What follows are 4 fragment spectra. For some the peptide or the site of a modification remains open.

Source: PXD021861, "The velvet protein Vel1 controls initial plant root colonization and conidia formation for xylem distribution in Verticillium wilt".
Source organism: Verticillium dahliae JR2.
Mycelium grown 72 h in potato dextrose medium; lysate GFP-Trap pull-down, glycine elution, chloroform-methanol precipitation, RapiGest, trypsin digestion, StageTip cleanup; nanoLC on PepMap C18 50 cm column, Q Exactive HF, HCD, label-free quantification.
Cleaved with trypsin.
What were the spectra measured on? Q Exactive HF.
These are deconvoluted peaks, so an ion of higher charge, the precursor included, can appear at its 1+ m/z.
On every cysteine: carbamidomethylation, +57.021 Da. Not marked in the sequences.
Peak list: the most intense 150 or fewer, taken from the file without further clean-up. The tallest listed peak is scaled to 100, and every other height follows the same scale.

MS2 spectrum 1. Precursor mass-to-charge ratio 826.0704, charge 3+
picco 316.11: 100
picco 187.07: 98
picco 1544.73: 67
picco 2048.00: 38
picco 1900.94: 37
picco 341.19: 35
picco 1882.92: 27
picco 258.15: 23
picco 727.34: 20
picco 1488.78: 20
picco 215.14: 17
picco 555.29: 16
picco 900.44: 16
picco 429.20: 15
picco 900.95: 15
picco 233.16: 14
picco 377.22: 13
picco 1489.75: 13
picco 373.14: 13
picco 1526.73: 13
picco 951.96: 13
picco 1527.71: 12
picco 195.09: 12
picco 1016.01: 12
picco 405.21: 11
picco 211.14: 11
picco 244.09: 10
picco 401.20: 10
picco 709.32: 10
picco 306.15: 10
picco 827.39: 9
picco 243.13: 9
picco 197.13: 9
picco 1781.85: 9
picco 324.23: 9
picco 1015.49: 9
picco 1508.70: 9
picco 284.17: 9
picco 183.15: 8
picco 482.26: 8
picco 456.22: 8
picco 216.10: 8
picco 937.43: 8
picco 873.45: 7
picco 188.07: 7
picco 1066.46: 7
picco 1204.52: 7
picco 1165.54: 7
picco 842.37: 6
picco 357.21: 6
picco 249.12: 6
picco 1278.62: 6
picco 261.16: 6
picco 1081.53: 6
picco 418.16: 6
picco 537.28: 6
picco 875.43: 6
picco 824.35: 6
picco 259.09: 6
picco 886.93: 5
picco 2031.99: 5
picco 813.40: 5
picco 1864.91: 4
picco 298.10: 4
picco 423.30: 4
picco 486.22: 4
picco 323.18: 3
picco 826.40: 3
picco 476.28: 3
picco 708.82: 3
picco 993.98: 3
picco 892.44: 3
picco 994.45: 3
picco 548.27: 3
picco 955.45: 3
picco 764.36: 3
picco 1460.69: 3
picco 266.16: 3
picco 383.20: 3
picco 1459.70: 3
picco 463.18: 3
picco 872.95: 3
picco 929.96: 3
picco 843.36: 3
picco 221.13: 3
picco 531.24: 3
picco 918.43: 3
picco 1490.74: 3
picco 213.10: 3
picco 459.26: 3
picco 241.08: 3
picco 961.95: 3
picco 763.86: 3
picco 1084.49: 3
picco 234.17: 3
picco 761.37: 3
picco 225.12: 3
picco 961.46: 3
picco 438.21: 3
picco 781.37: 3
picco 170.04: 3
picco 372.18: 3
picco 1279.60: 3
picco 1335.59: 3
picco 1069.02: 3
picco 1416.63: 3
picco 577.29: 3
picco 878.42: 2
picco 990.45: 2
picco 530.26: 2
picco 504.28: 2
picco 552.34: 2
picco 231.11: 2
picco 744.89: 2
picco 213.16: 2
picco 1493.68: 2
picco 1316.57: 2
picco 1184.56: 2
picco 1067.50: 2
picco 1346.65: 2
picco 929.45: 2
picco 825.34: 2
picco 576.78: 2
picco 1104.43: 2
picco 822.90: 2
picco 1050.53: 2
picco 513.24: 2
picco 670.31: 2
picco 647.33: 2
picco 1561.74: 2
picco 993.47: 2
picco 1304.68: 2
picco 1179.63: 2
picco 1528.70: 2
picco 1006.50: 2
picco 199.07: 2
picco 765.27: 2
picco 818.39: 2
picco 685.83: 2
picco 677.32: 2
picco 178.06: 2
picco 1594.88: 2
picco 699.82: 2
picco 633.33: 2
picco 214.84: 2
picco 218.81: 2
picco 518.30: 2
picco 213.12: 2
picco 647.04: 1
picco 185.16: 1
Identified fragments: no assignments
Peptide matches: unknown

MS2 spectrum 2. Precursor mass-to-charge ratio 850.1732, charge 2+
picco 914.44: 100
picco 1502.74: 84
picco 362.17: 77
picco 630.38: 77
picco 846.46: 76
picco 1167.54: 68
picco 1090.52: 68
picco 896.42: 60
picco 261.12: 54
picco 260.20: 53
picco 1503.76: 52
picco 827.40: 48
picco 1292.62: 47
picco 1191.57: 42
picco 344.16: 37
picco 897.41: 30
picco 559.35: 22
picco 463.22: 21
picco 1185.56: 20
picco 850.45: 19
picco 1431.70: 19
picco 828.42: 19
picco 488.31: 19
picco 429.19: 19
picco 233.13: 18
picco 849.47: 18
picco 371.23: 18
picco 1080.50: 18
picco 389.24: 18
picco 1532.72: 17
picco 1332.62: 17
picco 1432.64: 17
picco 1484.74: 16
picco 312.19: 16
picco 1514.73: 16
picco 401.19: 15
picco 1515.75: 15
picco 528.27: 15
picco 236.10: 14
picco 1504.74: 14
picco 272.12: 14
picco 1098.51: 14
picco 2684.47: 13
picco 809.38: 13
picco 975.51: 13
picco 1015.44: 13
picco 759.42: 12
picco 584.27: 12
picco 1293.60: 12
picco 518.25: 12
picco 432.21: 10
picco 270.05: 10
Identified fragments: no assignments
Peptide matches: not identified

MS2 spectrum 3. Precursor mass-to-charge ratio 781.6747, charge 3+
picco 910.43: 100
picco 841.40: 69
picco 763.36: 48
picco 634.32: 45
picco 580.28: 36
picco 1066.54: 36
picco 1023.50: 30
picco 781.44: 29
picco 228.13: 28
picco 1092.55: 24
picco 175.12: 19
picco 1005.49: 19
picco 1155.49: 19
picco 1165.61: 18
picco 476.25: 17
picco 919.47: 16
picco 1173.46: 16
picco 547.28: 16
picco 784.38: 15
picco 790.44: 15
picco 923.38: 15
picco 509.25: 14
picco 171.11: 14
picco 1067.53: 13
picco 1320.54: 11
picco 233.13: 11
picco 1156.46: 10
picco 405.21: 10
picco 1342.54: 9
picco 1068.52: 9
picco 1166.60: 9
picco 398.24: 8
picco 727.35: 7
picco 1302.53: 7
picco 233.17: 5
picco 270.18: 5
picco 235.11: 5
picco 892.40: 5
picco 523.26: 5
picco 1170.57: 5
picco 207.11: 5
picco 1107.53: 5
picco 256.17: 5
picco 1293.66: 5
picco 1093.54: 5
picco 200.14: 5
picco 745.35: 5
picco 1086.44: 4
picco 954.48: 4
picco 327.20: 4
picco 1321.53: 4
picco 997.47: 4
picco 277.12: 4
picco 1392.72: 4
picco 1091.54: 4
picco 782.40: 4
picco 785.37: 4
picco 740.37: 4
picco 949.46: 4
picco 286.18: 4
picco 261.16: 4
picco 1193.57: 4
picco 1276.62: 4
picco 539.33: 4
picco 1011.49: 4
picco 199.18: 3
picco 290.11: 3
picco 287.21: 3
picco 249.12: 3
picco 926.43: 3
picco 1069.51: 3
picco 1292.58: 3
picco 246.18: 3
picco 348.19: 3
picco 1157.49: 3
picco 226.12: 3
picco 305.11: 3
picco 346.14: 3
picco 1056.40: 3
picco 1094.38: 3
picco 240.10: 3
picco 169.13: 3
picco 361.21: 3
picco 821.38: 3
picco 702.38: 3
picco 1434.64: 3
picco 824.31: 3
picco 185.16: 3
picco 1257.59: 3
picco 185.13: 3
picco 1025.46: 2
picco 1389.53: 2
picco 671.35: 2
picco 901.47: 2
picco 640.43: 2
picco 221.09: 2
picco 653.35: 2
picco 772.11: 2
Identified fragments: no assignments
Peptide matches: unassigned

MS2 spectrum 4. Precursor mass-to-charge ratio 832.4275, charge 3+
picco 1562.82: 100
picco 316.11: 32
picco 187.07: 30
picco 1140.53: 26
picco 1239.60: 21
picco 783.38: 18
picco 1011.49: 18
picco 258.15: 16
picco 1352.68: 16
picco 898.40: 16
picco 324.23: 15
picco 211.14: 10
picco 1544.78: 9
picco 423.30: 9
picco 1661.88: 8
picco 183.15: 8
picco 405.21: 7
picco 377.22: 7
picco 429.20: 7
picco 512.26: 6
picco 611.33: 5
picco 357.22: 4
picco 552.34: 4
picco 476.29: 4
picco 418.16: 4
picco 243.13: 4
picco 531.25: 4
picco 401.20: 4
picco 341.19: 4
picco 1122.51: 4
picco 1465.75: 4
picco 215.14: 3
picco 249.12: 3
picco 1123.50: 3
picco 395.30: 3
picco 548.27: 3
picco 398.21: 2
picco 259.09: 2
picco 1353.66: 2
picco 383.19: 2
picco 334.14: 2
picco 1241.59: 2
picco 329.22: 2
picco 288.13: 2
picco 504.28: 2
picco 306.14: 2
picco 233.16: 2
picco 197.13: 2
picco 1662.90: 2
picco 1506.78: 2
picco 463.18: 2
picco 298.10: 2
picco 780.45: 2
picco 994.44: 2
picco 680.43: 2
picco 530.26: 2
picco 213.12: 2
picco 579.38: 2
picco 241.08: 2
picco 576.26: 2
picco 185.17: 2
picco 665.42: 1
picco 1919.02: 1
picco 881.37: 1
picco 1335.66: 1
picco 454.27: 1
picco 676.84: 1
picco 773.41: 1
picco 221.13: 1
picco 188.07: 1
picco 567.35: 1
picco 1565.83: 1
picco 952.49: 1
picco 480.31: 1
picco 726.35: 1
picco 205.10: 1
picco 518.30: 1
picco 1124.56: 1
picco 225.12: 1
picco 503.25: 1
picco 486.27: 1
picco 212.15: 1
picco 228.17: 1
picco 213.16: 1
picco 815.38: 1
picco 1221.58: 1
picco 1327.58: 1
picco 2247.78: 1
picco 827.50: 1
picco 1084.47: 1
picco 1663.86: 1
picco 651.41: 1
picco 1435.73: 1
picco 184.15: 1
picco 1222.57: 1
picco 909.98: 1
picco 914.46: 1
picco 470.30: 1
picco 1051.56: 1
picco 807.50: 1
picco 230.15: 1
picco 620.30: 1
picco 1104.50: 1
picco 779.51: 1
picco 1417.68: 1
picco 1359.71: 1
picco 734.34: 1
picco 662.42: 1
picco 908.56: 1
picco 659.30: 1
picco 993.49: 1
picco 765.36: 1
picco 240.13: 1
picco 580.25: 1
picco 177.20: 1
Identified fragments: no assignments
Peptide matches: unknown